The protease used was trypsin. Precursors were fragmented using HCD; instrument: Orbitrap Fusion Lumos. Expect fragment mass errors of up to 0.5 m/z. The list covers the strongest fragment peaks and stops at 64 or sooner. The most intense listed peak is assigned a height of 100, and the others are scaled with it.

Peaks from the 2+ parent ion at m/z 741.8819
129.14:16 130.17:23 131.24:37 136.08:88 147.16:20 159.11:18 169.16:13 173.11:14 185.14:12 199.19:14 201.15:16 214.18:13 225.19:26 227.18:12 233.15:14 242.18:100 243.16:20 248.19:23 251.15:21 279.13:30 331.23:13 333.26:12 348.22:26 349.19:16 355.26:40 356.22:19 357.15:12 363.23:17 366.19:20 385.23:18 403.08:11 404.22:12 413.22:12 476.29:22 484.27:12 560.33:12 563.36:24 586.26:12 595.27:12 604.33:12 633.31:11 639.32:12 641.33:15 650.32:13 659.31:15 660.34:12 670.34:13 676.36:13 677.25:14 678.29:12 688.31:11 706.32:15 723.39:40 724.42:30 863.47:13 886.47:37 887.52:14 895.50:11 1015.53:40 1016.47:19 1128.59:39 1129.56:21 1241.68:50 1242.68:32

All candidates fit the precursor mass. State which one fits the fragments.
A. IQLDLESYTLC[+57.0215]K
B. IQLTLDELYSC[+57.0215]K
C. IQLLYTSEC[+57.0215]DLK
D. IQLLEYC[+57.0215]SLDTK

D.

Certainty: confident, 99%
Interpreted peaks:
147.16  y1
248.19  y2
363.23  y3
476.29  y4
563.36  y5
723.39  y6
886.47  y7
1015.53  y8
1128.59  y9
1241.68  y10
242.18  b2
355.26  b3
129.14  y1-H2O
130.17  y1-NH3
706.32  y6-NH3
225.19  b2-NH3
214.18  a2
136.08  imm(Y)
887.52  y7 isotope
1016.47  y8 isotope
1129.56  y9 isotope
1242.68  y10 isotope